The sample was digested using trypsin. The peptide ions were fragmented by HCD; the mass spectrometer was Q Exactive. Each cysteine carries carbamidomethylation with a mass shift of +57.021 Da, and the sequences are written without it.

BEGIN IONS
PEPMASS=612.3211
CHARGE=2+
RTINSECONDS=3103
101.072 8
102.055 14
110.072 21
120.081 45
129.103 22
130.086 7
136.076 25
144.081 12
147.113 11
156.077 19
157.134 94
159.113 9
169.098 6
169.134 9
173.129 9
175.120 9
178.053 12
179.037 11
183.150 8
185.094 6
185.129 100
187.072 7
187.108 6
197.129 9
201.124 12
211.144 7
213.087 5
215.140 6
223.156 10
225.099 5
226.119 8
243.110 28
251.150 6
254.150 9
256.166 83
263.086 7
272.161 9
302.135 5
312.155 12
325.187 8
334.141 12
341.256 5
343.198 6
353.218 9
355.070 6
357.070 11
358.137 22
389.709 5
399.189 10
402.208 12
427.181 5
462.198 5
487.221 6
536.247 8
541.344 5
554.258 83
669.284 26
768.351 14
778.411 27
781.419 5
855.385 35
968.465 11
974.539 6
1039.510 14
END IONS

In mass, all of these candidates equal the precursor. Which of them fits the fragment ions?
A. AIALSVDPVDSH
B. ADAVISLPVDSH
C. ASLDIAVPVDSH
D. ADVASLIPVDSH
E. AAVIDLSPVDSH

Best fit: A
The matched b and y ions number 11 for A, 5 for B, 5 for C, 5 for D and 4 for E.

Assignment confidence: confident
Annotated peaks:
ion	m/z
H immonium	110.07
y1	156.08
a2	157.13
int(SV-28)	159.11
int(SV-18)	169.10
int(PV-28)	169.13
int(LS-28)	173.13
int(DP-28)	185.09
b2	185.13
int(SV)	187.11
int(PV)	197.13
int(LS)	201.12
int(DP)	213.09
y2-18	225.10
y2	243.11
int(ALS-18)	254.15
b3	256.17
int(ALS)	272.16
int(SVD)	302.14
int(VDP)	312.16
y3	358.14
int(SVDP)	399.19
int(DPVD)	427.18
y5-18	536.25
y5	554.26
y6	669.28
y7	768.35
y8	855.39
y9	968.47
y10	1039.51